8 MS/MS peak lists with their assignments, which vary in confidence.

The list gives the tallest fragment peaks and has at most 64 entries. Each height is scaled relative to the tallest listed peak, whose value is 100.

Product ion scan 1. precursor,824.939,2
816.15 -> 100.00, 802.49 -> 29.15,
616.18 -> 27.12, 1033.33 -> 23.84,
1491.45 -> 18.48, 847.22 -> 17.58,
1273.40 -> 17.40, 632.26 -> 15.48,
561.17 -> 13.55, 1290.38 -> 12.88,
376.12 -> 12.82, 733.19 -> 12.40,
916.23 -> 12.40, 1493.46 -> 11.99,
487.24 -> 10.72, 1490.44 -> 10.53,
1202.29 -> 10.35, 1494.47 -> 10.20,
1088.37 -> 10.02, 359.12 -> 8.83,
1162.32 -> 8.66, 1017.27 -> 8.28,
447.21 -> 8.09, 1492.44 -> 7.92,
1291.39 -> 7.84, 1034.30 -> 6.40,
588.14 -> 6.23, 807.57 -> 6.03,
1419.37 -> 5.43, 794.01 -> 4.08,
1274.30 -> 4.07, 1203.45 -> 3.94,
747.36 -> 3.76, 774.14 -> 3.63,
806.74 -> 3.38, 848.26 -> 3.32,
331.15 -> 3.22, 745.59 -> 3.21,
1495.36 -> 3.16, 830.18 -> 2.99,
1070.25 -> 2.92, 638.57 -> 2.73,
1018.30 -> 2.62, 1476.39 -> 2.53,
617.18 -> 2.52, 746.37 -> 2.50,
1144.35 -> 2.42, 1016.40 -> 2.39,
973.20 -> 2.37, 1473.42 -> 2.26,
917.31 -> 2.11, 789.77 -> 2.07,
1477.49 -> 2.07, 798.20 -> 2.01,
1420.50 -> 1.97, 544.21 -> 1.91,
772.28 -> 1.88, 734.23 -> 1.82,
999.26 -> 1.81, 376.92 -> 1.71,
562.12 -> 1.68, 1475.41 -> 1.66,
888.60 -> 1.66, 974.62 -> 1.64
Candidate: (tmt)-EQEWNTANAK(tmt)
Confidence in the match: 99%
Other candidates: -
Formula: C66[13C]8H115N17[15N]2O23; Monoisotopic mass: 1647.8622 Da; Organism: Mus musculus
Peak identities: a1 (331.15), b1 (359.12), y1 (376.12), y1 iso1 (376.92), y2 (447.21), b2 (487.24), y3 (561.17), y3 iso1 (562.12), a3 (588.14), b3 (616.18), b3 iso1 (617.18), y4 (632.26), y5 (733.19), y5 iso1 (734.23), a4 (774.14), b4 (802.49), precursor-H2O²⁺ (816.15), y6-NH3 (830.18), y6 (847.22), y6 iso1 (848.26), b5 (916.23), b5 iso1 (917.31), b6-H2O (999.26), y7-NH3 (1016.40), b6 (1017.27), b6 iso1 (1018.30), y7 (1033.33), y7 iso1 (1034.30), b7-H2O (1070.25), b7 (1088.37), y8-H2O (1144.35), y8 (1162.32), b8 (1202.29), b8 iso1 (1203.45), b9 (1273.40), b9 iso1 (1274.30), y9 (1290.38), y9 iso1 (1291.39)

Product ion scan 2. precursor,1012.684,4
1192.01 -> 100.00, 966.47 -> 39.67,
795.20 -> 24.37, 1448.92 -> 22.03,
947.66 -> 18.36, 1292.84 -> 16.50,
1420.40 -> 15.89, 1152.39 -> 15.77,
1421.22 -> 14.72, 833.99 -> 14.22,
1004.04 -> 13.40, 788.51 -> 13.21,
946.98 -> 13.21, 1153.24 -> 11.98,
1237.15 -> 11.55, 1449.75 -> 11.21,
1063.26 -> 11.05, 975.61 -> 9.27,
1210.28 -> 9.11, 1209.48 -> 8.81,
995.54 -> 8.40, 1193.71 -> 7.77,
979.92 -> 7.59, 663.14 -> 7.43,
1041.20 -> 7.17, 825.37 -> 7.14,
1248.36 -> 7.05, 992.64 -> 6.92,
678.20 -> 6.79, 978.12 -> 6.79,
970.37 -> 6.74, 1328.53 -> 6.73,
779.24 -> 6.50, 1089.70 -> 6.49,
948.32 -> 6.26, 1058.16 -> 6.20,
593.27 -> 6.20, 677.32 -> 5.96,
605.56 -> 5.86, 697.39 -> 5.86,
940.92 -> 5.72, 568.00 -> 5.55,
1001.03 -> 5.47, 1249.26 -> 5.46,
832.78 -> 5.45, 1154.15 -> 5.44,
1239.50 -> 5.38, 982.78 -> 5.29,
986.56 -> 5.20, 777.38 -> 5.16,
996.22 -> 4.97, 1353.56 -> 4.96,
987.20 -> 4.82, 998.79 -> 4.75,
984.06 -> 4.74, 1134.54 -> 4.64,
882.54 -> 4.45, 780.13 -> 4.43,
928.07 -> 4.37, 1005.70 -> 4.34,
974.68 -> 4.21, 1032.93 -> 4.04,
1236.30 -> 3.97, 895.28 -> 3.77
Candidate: (tmt)-LC(cam)C(cam)PSGTFGPSC(cam)LPC(cam)PGGTERPC(cam)GGYGQC(cam)EGEGTR
Confidence in the match: 60%
Other candidates: -
Peak identities: b3 (663.14), b13²⁺ (833.99), y26³⁺ (946.98), y27³⁺ (966.47), y20²⁺ (1063.26), b8 (1152.39), b8 iso1 (1153.24), b9 (1209.48), y26²⁺ (1420.40), y27²⁺ (1448.92)

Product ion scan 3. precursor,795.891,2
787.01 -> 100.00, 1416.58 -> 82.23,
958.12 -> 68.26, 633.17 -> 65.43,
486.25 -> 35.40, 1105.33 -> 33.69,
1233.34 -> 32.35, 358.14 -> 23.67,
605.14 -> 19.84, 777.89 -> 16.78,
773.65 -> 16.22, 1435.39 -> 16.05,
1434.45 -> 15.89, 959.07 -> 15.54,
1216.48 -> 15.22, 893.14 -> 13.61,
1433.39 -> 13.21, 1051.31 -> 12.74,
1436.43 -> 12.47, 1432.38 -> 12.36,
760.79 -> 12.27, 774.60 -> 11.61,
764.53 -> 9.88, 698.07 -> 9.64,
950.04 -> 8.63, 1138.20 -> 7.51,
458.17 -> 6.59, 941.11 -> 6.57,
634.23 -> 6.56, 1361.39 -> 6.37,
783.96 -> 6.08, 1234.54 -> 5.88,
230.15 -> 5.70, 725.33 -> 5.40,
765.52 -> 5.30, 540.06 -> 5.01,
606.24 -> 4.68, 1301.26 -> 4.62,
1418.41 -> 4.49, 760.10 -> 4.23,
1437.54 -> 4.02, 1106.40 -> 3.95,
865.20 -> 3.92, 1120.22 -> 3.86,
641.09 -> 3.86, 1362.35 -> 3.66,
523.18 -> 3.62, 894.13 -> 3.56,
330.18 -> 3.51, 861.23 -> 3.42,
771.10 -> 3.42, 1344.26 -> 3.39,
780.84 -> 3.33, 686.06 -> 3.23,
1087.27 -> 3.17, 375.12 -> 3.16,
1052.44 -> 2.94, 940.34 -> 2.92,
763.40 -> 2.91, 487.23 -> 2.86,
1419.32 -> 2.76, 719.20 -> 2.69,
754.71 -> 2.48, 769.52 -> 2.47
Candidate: (tmt)-QQFPYGTSYDR
Confidence in the match: 99%
Other candidates: -
Formula: C69[13C]4H104N17[15N]O22; Monoisotopic mass: 1589.7677 Da; Organism: Mus musculus
Peak identities: a1 (330.18), b1 (358.14), a2 (458.17), b2 (486.25), b2 iso1 (487.23), y4 (540.06), a3 (605.14), b3 (633.17), b3 iso1 (634.23), y5 (641.09), y6 (698.07), precursor-H2O²⁺ (787.01), y7 (861.23), a5 (865.20), b5 (893.14), b5 iso1 (894.13), y8-H2O (940.34), y8-NH3 (941.11), b6 (950.04), y8 (958.12), y8 iso1 (959.07), b7 (1051.31), b7 iso1 (1052.44), y9-H2O (1087.27), y9 (1105.33), y9 iso1 (1106.40), b8 (1138.20), y10-NH3 (1216.48), y10 (1233.34), y10 iso1 (1234.54), b9 (1301.26), b10 (1416.58)

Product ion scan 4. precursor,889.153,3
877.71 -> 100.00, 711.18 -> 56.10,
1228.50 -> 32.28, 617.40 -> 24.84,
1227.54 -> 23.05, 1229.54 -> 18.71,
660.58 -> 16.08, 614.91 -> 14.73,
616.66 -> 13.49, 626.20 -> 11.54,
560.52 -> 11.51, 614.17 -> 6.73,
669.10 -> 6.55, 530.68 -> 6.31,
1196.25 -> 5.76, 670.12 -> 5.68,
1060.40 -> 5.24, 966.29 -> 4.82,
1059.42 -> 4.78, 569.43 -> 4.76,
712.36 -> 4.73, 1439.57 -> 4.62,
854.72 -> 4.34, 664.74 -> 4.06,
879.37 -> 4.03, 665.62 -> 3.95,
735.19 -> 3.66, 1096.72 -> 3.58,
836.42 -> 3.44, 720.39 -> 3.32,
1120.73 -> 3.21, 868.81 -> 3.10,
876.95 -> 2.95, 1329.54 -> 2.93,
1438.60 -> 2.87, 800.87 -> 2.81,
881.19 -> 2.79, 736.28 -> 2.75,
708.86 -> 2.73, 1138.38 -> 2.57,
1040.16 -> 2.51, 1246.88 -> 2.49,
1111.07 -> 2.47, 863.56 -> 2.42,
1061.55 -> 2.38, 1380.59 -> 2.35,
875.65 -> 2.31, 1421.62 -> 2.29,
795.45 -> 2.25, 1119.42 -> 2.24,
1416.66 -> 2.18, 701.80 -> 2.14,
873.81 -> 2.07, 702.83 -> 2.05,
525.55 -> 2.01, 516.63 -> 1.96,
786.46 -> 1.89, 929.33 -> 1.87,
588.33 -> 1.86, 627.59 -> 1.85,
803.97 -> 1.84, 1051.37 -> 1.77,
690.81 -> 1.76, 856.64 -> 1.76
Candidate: (tmt)-AAITFSTESLSTPAPQVFLQATR
Confidence in the match: 90%
Other candidates: -
Formula: C117[13C]4H194N29[15N]O37; Monoisotopic mass: 2664.4326 Da; Organism: Mus musculus
Peak identities: y5 (588.33), b10²⁺ (626.20), b11-H2O²⁺ (660.58), b12-H2O²⁺ (711.18), y11 (1227.54)

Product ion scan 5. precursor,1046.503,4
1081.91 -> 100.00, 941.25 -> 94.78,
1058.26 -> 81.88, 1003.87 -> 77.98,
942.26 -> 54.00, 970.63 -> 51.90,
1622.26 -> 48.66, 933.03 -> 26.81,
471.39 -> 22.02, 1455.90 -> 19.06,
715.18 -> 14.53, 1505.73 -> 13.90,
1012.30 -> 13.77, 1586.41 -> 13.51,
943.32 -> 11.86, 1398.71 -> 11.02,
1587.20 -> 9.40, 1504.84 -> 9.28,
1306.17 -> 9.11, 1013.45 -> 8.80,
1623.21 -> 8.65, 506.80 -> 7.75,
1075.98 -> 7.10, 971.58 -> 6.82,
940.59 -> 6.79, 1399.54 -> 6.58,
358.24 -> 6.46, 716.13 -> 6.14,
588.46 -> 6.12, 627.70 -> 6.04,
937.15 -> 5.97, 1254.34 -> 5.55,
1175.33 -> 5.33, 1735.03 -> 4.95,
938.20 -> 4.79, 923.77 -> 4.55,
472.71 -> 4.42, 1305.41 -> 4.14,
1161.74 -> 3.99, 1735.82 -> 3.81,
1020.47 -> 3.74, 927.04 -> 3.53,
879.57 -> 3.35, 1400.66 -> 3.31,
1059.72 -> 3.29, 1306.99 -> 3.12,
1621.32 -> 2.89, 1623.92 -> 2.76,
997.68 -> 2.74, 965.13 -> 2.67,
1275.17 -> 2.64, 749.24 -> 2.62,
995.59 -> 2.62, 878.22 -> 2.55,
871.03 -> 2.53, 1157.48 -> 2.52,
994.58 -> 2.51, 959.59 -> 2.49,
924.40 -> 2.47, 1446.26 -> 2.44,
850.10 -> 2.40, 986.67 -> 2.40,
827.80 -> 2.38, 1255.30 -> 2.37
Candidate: (tmt)-DAGYITSPGYPQDYPSHQNC(cam)EWIVYAPEPNQK(tmt)
Confidence in the match: 90%
Other candidates: -
Formula: C183[13C]8H274N44[15N]2O58S; Monoisotopic mass: 4181.9835 Da; Organism: Mus musculus
Peak identities: y6²⁺ (471.39), y7²⁺ (506.80), y4 (715.18), y4 iso1 (716.13), b5 (749.24), b6 (850.10), y6-NH3 (924.40), b7 (937.15), y6 (941.25), y6 iso1 (942.26), y7 (1012.30), y7 iso1 (1013.45), y8-H2O (1157.48), y8 (1175.33), b10 (1254.34), b10 iso1 (1255.30), b21²⁺ (1305.41), b22²⁺ (1398.71), y22-H2O²⁺ (1455.90), b24²⁺ (1504.84), b25²⁺ (1586.41)

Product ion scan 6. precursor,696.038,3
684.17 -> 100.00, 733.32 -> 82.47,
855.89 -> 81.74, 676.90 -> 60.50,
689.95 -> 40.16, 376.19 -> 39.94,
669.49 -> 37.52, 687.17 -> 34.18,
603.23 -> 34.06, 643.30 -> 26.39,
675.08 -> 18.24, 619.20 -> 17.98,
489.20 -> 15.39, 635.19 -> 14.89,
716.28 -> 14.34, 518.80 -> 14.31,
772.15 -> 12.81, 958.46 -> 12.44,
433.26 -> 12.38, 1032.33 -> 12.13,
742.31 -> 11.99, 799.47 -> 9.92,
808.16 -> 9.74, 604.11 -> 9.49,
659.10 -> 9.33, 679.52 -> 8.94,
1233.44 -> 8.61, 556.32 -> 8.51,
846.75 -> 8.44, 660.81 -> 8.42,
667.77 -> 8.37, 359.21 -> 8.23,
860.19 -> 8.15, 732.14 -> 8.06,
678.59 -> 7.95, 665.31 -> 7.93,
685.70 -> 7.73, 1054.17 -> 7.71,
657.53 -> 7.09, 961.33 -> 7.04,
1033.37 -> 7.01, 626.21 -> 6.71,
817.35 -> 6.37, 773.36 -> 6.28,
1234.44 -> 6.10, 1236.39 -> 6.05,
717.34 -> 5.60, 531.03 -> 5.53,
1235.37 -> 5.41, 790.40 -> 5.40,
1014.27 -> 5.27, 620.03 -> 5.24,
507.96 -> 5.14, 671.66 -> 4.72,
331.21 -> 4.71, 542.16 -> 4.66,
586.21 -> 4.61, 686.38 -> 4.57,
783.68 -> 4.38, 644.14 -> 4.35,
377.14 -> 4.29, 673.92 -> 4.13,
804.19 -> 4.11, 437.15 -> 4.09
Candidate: (tmt)-AANSC(cam)ASYGGTTLNLK(tmt)
Confidence in the match: 99%
Other candidates: -
Formula: C83[13C]8H150N22[15N]2O29S; Monoisotopic mass: 2085.0930 Da; Organism: Mus musculus
Peak identities: y1-NH3 or y4²⁺ (359.21), y1 (376.19), y1 iso1 (377.14), y2 (489.20), b8-H2O²⁺ (518.80), b9²⁺ (556.32), y3-NH3 (586.21), y3 (603.23), y3 iso1 (604.11), b11-H2O²⁺ (626.21), b11²⁺ (635.19), b12-H2O²⁺ or y11²⁺ (676.90), b12²⁺ (685.70), precursor-H2O³⁺ (689.95), y4 (716.28), y4 iso1 (717.34), b5 or b13-H2O²⁺ (733.32), b13²⁺ (742.31), b14-H2O²⁺ (790.40), b14²⁺ or y5-H2O (799.47), b6 (804.19), y5 (817.35), b15-H2O²⁺ (846.75), b15²⁺ (855.89), y7-NH3 (958.46), y8 (1032.33), y8 iso1 (1033.37), b8 (1054.17)

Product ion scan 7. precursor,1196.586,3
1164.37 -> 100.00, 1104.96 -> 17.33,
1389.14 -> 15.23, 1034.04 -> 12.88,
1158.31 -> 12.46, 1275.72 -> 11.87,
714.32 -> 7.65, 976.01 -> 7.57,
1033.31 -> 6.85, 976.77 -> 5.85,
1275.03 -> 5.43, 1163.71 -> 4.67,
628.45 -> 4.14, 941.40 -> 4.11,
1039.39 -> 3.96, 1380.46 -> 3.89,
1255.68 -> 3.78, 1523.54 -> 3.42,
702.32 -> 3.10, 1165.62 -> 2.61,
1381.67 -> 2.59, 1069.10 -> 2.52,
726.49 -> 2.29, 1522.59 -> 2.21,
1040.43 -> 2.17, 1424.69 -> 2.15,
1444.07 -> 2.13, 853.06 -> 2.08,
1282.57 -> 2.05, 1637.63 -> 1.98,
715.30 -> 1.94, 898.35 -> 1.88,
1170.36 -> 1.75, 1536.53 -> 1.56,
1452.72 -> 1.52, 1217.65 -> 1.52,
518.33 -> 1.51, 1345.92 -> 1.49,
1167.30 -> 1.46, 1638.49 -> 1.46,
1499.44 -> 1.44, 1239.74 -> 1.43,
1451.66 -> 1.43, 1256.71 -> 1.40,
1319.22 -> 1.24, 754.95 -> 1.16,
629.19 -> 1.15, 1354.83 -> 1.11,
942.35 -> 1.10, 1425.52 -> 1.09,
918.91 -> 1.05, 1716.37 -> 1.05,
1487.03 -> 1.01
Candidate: (tmt)-QSEQPVK(tmt)PVGPVMDDAAPEDSAS(ph)PVSQQR
Confidence in the match: 85%
Other candidates: (tmt)-QSEQPVK(tmt)PVGPVMDDAAPEDS(ph)ASPVSQQR (15%)
Formula: C143[13C]8H246N39[15N]2O55PS; Monoisotopic mass: 3586.7380 Da
Peak identities, assuming the first: b7²⁺ (628.45), b4 (702.32), y6 (714.32), y6 iso1 (715.30), b12²⁺ (853.06), y9-H3PO4 (941.40), y9-H3PO4 iso1 (942.35), b14²⁺ (976.01), b15²⁺ (1034.04), y9 (1039.39), b17²⁺ (1104.96), y22-H2O²⁺ or y22-NH3²⁺ (1158.31), precursor-H3PO4³⁺ (1164.37), b7 (1255.68), b7 iso1 (1256.71), b20²⁺ (1275.03), y12-H3PO4 (1282.57), y12 (1380.46), b23-H3PO4²⁺ (1389.14), y14-H3PO4 (1424.69), y14-H3PO4 iso1 (1425.52), y14 (1522.59), y15 (1637.63), y15 iso1 (1638.49)

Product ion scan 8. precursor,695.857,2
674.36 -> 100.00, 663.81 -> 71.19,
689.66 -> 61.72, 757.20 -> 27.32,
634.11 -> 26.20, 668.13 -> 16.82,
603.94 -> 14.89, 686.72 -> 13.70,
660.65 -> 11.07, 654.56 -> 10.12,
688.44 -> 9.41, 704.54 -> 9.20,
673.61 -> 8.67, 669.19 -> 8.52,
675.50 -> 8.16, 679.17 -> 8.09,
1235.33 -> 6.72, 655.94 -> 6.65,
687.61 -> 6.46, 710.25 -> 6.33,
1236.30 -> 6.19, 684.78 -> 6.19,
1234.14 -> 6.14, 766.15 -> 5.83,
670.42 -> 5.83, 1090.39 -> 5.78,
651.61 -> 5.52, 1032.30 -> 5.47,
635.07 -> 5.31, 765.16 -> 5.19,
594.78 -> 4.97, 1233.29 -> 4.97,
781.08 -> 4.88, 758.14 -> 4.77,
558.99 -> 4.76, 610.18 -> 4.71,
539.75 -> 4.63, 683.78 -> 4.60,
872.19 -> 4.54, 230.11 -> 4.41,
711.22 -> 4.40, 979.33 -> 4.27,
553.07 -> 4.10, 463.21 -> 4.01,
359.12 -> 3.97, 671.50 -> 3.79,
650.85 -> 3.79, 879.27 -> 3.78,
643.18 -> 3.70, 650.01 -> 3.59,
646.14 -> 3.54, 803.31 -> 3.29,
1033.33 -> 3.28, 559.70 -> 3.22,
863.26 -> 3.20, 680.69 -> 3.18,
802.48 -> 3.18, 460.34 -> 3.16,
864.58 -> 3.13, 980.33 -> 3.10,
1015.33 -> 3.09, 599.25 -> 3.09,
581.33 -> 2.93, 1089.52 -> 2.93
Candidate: (tmt)-EC(cam)DFFSK(tmt)
Confidence in the match: 90%
Other candidates: -
Formula: C57[13C]8H97N11[15N]2O18S; Monoisotopic mass: 1389.7004 Da; Organism: Mus musculus
Peak identities: y2 (463.21), y3 (610.18), b3 (634.11), b3 iso1 (635.07), precursor-H2O²⁺ (686.72), y4 (757.20), y4 iso1 (758.14)

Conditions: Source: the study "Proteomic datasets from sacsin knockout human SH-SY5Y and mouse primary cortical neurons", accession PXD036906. Sample from Mus musculus. Digestion was done with trypsin. Fragmentation method: CID. The fragment scans are low resolution (about ±0.5 m/z).